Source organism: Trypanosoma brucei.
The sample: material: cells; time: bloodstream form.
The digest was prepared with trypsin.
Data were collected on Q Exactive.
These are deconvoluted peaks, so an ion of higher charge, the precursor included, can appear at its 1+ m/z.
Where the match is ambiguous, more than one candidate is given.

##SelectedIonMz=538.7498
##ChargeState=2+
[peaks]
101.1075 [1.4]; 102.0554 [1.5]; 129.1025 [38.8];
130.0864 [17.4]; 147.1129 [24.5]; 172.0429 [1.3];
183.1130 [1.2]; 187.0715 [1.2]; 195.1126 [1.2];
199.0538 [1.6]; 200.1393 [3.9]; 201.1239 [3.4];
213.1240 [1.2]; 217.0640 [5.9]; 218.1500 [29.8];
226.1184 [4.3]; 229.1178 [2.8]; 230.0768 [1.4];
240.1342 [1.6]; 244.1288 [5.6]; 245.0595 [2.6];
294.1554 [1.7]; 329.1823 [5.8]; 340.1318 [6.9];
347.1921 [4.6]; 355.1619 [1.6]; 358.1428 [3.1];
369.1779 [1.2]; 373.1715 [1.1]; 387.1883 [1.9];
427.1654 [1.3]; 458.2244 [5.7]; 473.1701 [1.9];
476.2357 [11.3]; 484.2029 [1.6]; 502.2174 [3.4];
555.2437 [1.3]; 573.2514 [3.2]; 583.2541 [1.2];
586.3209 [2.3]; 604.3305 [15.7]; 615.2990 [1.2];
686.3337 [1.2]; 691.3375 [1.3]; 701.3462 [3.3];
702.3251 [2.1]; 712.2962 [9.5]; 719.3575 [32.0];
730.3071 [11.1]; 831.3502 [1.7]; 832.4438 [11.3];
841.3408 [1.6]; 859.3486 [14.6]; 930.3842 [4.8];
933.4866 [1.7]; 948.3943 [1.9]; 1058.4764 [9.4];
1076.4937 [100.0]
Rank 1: C[+39.9949]TLDKEEAK (good, 90%)
Modifications: cyclised carbamidomethylation on C1; Calculated monoisotopic mass: 1075.4856 Da; Explained intensity: 91%; Bond coverage: 8 of 8; Protein: Variant surface glycoprotein MITAT 1.2 (P26332); Precursor neutral mass: 1075.485 Da
Assigned peaks: y1 = 147.11, y2 = 218.15, y3 = 347.19, y4 = 476.24, y5 = 604.33, y6 = 719.36, y7 = 832.44, y8 = 933.49, b2 = 245.06, b3 = 358.14, b4 = 473.17, b6 = 730.31, b7 = 859.35, b8 = 930.38, y1-18 = 129.10, y1-17 = 130.09, y2-18 = 200.14, y2-17 = 201.12, y3-18 = 329.18, y4-18 = 458.22, y5-18 = 586.32, y5-17^2+ = 294.16, y6-18 = 701.35, y6-17 = 702.33, b3-18 = 340.13, b5-18 = 583.25, b6-18 = 712.30, b7-18 = 841.34, a2 = 217.06, a7 = 831.35, p = 1076.49, int. LD = 229.12, int. DK = 244.13, int. DKE-18 = 355.16, int. KEE-18 = 369.18, int. DKE = 373.17, int. KEE = 387.19, int. DKEE = 502.22, imm. K = 101.11, imm. E = 102.06